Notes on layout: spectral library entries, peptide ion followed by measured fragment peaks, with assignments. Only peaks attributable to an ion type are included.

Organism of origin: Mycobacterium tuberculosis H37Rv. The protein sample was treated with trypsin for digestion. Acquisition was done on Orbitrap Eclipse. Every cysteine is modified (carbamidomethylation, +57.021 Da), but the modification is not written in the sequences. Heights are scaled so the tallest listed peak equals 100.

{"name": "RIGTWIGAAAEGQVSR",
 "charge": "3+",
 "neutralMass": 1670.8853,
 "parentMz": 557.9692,
 "peaks": [[159.0915, 71, "W immonium"], [175.1189, 29, "y1"], [262.1517, 25, "y2"], [361.2191, 22, "y3"], [428.2585, 26, "b4"], [546.3010, 100, "y5"], [614.3421, 84, "b5"], [675.3438, 84, "y6"], [727.4241, 25, "b6"], [729.3591, 49, "y7-NH3"], [746.3805, 72, "y7"], [784.4501, 76, "b7"], [817.4178, 45, "y8"], [827.4877, 26, "a8"], [855.4856, 65, "b8"], [888.4468, 16, "y9"], [926.5237, 33, "b9"], [945.4794, 61, "y10"]]}
Probability correct: 99%

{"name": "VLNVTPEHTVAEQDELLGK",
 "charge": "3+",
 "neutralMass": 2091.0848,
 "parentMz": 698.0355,
 "peaks": [[129.1019, 15, "y1-H2O"], [143.1179, 15, "int. VA-CO"], [171.1128, 20, "int. VA"], [185.1649, 100, "a2"], [186.1237, 24, "y2-H2O"], [204.1342, 30, "y2"], [213.1597, 39, "b2"], [214.1189, 14, "int. NV"], [272.1624, 15, "int. TVA"], [317.2187, 18, "y3"], [327.2036, 36, "b3"], [670.3459, 28, "y12^2"], [774.3890, 18, "y14-H2O^2"], [783.3961, 63, "y14^2"], [833.9189, 44, "y15^2"], [834.4196, 52, "y15^2 isotope"], [931.4751, 24, "y8"], [940.4761, 50, "y17^2"], [1002.5167, 31, "y9"], [1101.5792, 19, "y10"], [1202.6273, 18, "y11"]]}
Probability correct: 99%

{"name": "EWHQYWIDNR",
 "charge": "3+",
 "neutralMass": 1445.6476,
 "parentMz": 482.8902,
 "peaks": [[110.0710, 19, "H immonium"], [136.0753, 24, "Y immonium"], [159.0912, 66, "W immonium"], [175.1188, 22, "y1"], [266.1249, 12, "int. HQ"], [272.1355, 20, "y2-NH3"], [289.1622, 100, "y2"], [387.1629, 6, "y3-NH3"], [404.1891, 49, "y3"], [435.1786, 20, "b3-H2O"], [452.2054, 18, "int. WHQ"], [517.2746, 60, "y4"], [563.2372, 42, "b4-H2O"], [581.2476, 10, "b4"], [703.3534, 16, "y5"], [726.3010, 22, "b5-H2O"], [744.3091, 8, "b5"]]}
Probability correct: 99%

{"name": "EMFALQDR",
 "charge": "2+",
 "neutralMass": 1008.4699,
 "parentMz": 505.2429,
 "peaks": [[120.0806, 93, "F immonium"], [175.1188, 69, "y1"], [233.0952, 40, "a2"], [390.1497, 28, "b3-H2O"], [418.2062, 48, "y3"], [531.2900, 79, "y4"], [602.3272, 96, "y5"], [749.3964, 100, "y6"]]}
Probability correct: 99%